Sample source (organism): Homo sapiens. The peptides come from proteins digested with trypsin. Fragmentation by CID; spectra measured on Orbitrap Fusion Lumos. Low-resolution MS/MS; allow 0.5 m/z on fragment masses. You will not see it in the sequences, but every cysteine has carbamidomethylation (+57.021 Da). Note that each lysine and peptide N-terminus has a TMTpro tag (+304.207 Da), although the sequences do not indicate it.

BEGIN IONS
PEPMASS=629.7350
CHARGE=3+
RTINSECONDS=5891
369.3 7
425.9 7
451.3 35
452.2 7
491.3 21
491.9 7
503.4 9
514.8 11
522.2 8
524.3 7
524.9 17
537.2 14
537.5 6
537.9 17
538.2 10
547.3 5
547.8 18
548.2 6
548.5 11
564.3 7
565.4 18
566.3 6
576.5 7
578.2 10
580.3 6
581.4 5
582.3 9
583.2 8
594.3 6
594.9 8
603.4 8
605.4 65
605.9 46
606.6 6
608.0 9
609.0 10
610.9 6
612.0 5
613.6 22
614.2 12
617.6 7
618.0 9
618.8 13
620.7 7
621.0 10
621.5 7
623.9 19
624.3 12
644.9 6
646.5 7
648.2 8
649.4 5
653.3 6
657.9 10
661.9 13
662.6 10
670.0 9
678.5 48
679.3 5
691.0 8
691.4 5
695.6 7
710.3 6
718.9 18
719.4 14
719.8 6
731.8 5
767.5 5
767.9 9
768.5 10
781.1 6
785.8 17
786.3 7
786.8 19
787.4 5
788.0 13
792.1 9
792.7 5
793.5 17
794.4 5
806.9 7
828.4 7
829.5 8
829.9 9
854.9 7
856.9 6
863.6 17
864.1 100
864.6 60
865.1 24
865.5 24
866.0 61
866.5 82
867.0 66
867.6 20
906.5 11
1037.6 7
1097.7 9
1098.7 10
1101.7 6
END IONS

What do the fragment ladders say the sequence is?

Taking the precursor at m/z 629.7350 with its charge of 3+, we get a neutral mass of 1886.183 Da.

y ladder as read from the C-terminus, with water plus a proton (19.018) as the base:
y1 451.3: +432.3 = K(+304.21)
y2 565.4: +114.1 = N
y3 678.5: +113.1 = L/I
y4 793.5: +115.0 = D
y5 906.5: +113.0 = L/I
y6 1037.6: +131.1 = M
The gap from the last y ion to the whole peptide (MH+) is 849.6, which corresponds to possibly K(+304.21) + L/I, after taking off the terminal +304.21 (order not shown)

So far the sequence reads [gap 849.6]MLDLNK, with masses in place of the unread parts. Read L as L or I.

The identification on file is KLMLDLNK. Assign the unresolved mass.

(tmtpro)-K(tmtpro)L accounts for the 849.6 gap (calc. 849.593).
The whole peptide comes to 1886.184 Da, against 1886.183 measured.

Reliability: almost certain
Annotation: b5²⁺ (605.4), y3 (678.5), y1 (451.3), b3²⁺ (491.3), parent-H2O³⁺ (623.9), b7²⁺ (718.9), y2 (565.4), b4²⁺ (547.8), y4 (793.5), b6²⁺ (661.9), y5 (906.5), y1 isotope (452.2), y6 (1037.6), y2 isotope (566.3), y4 isotope (794.4), y3 isotope (679.3)